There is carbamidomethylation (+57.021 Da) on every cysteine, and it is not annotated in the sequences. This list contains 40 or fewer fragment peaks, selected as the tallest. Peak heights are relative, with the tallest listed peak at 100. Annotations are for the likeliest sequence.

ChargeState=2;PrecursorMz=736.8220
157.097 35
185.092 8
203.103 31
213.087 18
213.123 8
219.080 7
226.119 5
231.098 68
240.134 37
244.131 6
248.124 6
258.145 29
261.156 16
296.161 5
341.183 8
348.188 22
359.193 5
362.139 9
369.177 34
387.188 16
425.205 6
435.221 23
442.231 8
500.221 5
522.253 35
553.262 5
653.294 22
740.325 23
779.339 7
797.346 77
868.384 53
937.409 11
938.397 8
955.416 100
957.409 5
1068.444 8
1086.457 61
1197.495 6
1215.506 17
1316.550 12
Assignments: 261.156 is y2; 348.188 is y3; 435.221 is y4; 522.253 is y5; 653.294 is y6; 740.325 is y7; 797.346 is y8; 868.384 is y9; 955.416 is y10; 1086.457 is y11; 1215.506 is y12; 1316.550 is y13; 157.097 is b2; 258.145 is b3; 387.188 is b4; 244.131 is y2-17; 779.339 is y8-18; 937.409 is y10-18; 938.397 is y10-17; 1068.444 is y11-18; 1197.495 is y12-18; 240.134 is b3-18; 369.177 is b4-18; 500.221 is b5-18; 359.193 is a4; 203.103 is int TE-28; 213.087 is int TE-18; 219.080 is int MS; 231.098 is int TE; 362.139 is int TEM
Candidate: GVTEMSAGSMSSSNK
Certainty: high
Other candidates: none
Elemental formula: C56H97N17O25S2
Calculated monoisotopic mass: 1471.6283 Da
Explained intensity: 93%
Backbone bonds with an ion: 12 of 14
From protein: Low molecular mass lipoprotein 4 (LP4, Q00801)
Precursor neutral mass: 1471.629 Da
Stretches of unproven order: G1-V2, N14-K15

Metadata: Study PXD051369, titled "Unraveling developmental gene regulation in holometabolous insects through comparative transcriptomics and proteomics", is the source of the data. This sample is of Bombyx mori origin. Sample conditions: material: whole animal; time: egg, freshly laid (white); stage: egg. The digesting enzyme was trypsin. Tandem mass spectra were obtained on Orbitrap Exploris 480 by means of HCD fragmentation.